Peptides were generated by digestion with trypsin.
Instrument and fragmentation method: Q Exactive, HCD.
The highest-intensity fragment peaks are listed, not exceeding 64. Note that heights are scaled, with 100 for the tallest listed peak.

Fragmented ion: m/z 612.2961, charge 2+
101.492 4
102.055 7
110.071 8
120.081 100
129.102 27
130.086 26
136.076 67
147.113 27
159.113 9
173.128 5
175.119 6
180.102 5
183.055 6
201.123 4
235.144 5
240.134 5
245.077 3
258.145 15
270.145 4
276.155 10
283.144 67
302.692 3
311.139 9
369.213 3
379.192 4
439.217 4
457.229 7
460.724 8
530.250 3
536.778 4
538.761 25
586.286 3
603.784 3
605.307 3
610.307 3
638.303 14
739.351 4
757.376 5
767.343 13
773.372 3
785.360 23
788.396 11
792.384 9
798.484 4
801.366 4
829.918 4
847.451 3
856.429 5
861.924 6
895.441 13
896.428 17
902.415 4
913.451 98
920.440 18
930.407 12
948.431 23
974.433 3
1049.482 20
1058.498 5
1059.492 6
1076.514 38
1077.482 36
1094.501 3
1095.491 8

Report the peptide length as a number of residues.
Residue count: 9.

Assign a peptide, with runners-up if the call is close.
FYGNRFYEK
Probability correct: 0.99

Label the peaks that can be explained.
147.113 → y1
276.155 → y2
439.217 → y3
586.286 → y4
856.429 → y6
913.451 → y7
457.229 → y7²⁺
1076.514 → y8
538.761 → y8²⁺
311.139 → b2
638.303 → b5
948.431 → b7
1077.482 → b8
129.102 → y1-H2O
130.086 → y1-NH3
258.145 → y2-H2O
895.441 → y7-H2O
896.428 → y7-NH3
1058.498 → y8-H2O
1059.492 → y8-NH3
530.250 → y8-NH3²⁺
283.144 → a2
610.307 → a5
920.440 → a7
1049.482 → a8
603.784 → parent-NH3²⁺
102.055 → E immonium
120.081 → F immonium
136.076 → Y immonium